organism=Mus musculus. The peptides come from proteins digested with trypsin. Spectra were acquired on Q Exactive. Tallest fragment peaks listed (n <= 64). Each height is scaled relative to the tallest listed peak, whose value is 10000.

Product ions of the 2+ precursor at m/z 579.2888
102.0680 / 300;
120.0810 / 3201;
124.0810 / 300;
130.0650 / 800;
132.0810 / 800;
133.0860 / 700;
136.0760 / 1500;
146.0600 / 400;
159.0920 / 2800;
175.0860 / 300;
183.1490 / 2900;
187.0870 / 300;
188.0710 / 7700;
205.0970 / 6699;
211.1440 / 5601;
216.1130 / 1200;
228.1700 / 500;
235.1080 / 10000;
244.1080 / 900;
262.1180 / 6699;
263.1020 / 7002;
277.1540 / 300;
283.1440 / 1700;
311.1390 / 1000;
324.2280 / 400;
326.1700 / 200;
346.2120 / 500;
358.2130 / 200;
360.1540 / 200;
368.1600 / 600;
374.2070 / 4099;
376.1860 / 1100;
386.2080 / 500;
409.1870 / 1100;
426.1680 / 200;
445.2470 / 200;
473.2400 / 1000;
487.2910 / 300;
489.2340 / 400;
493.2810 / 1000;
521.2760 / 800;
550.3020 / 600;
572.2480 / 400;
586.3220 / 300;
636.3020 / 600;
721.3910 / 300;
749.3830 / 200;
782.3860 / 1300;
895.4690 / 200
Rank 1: DFLPLYFGW
Match confidence: 99%
Modifications: none
Calculated mass: 1156.5593 Da
Intensity explained: 79%
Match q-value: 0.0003
Protein: 2',3'-cyclic-nucleotide 3'-phosphodiesterase (Cnp, P16330)
Organism: Mus musculus
Precursor neutral mass: 1156.563 Da
Specificity: one end was not made by the enzyme
Peak annotations: a2 = 235.1080; b2 = 263.1020; y1 = 205.0970; y2 = 262.1180; int. LP = 211.1440; int. PLY = 374.2070; imm. F = 120.0810; int. LP-CO = 183.1490; imm. W = 159.0920; int. YF-CO = 283.1440; imm. Y = 136.0760; y6 = 782.3860; b3 = 376.1860; y3 = 409.1870; int. YF = 311.1390; b4 = 473.2400; y2-H2O = 244.1080; int. PLYF = 521.2760; int. YFG = 368.1600; int. LPL = 324.2280; y4 = 572.2480; y1-H2O = 187.0870; int. LY = 277.1540; int. LPLY = 487.2910; b5 = 586.3220; a6 = 721.3910; int. FLP = 358.2130; a4 = 445.2470; b6 = 749.3830; y7 = 895.4690